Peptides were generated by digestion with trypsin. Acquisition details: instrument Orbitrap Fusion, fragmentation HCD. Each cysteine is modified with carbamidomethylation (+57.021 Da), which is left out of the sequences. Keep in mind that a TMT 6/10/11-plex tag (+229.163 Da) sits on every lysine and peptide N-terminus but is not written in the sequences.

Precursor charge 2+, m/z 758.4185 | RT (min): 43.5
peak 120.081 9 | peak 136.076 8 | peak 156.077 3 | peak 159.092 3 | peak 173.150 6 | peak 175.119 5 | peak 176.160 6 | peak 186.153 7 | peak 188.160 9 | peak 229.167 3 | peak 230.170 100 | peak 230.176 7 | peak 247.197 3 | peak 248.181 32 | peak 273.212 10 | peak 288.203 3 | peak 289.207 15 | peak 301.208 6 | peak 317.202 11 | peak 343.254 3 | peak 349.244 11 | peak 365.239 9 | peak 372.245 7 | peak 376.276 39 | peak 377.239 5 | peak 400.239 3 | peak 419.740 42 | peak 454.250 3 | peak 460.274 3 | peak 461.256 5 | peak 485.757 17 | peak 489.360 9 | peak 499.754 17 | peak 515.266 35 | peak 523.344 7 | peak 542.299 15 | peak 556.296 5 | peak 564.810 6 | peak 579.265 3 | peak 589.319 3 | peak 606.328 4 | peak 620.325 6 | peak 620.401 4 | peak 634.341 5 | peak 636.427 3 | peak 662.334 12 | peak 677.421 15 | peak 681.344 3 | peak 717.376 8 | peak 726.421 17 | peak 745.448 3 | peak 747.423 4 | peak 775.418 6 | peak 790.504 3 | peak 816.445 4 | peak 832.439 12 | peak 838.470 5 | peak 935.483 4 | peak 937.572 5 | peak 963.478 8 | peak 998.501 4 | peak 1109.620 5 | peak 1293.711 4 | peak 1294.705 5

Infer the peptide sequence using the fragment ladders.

Neutral precursor mass: 1514.822 Da, from m/z 758.4185 at charge 2+.

y-ion ladder, read starting at the C-terminus, from H2O plus a proton (19.018):
y1 376.276: +357.258 = K(+229.16)
y2 489.360: +113.084 = L/I
y3 620.401: +131.041 = M
y4 677.421: +57.020 = G
y5 790.504: +113.083 = L/I
y6 937.572: +147.068 = F
Going from the last y ion to the whole peptide (MH+): 578.26 = an unassigned stretch

Reading from the N-terminal end, the b series starts at a proton (1.007):
b1 317.202: +316.195 = S with the terminal +229.16
b3 579.265: +262.063 = a gap that may be D + M(+15.99), or M + M (this step gives no order)

Partial sequence: S<262.063>FLGMLK. L stands for leucine or isoleucine, which have the same mass.

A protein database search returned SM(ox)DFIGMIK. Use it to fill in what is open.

The gap of 262.063 is M(ox)D, calculated 262.062.
Calculated mass 1514.824 Da; observed 1514.822 Da.

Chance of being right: 0.99
Fragment ions:
ion	m/z
y1	376.28
y2	489.36
y3	620.40
y4	677.42
y5	790.50
y6	937.57
b1	317.20
b3	579.27
b2-CH4SO	400.24
b3-CH4SO	515.27
b4-CH4SO	662.33
b5-CH4SO	775.42
b6-CH4SO	832.44
b7-CH4SO	963.48
a1	289.21
precursor-CH4SO 2+	726.42
imm. F	120.08
tag ion	230.17